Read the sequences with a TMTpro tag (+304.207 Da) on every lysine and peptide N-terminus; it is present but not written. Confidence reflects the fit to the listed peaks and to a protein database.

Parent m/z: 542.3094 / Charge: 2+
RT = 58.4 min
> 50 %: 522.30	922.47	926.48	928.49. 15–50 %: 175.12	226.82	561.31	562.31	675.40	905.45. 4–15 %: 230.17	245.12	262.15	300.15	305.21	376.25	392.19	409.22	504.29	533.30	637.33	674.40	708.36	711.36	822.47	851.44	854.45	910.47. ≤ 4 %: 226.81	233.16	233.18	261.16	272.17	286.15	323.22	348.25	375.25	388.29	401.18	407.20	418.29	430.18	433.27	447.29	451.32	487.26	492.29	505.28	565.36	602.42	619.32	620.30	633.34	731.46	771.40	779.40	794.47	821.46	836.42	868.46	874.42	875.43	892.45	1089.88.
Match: AADLFSR (confidence 99%)
Formula: C42[13C]7H79N11[15N]2O14; Calculated monoisotopic mass: 1082.6045 Da; Mass error: -0.2 ppm; Explained intensity: 43%; Cleavages seen: 6 of 6; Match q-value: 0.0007; Protein match: Tetratricopeptide repeat protein (Bd0831, Q6MPL8); Order not shown by the fragments: none
Peaks accounted for: 175.12 is y1; 233.16 is LF-CO internal; 245.12 is y2-NH3; 261.16 is LF internal; 262.15 is y2; 300.15 is ADL internal; 305.21 is intact tag; 348.25 is a1; 376.25 is b1; 392.19 is y3-NH3; 409.22 is y3; 447.29 is b2; 504.29 is y4-H2O; 505.28 is y4-NH3; 522.30 is y4; 533.30 is parent-H2O 2+; 562.31 is b3; 619.32 is y5-H2O; 620.30 is y5-NH3; 637.33 is y5; 675.40 is b4; 708.36 is y6; 794.47 is a5; 822.47 is b5

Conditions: organism=Bdellovibrio bacteriovorus HD100. Experimental condition: strain: HD100 and K-12 MG1655; material: cell pellet; genotype: wild type; medium: Ca/HEPES buffer. The proteins were cleaved with trypsin. For these measurements the instrument was Orbitrap Fusion Lumos.